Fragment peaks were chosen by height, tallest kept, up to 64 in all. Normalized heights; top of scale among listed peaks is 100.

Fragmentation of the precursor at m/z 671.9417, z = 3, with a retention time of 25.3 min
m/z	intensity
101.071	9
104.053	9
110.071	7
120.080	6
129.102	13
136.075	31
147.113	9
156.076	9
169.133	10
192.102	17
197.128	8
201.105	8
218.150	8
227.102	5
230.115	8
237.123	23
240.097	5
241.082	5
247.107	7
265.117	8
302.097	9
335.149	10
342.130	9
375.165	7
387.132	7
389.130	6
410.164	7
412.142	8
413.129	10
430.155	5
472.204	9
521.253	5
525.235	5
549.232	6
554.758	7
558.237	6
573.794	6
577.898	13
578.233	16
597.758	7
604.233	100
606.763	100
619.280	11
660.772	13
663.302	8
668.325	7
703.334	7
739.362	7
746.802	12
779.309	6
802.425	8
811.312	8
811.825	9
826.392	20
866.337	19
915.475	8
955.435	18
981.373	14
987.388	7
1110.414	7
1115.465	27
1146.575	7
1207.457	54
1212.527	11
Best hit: YTQEGDIPEDSC[+57.0215]FHC[+57.0215]R (99%)
Elemental formula: C83H120N24O31S2 | Calculated monoisotopic mass: 2012.7993 Da | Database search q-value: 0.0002
Assignments:
- 101.07: immonium Q
- 110.07: immonium H
- 120.08: immonium F
- 136.08: immonium Y
- 227.10: int. PE
- 230.12: int. TQ
- 237.12: a2
- 247.11: b2-H2O
- 265.12: b2
- 302.10: int. EGD
- 335.15: y2
- 342.13: int. PED
- 375.17: b3-H2O
- 430.16: int. QEGD
- 472.20: y3
- 604.23: y9²⁺
- 619.28: y4
- 660.77: y10²⁺
- 746.80: y12²⁺
- 779.31: y5
- 811.31: y13²⁺
- 811.83: y13²⁺ iso1
- 866.34: y6
- 981.37: y7
- 1110.41: y8
- 1207.46: y9

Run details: Sample conditions: run type: standard; material: synthetic tryptic peptide pool. Data were collected with HCD fragmentation on Orbitrap Fusion ETD. Origin: chemical peptide synthesis.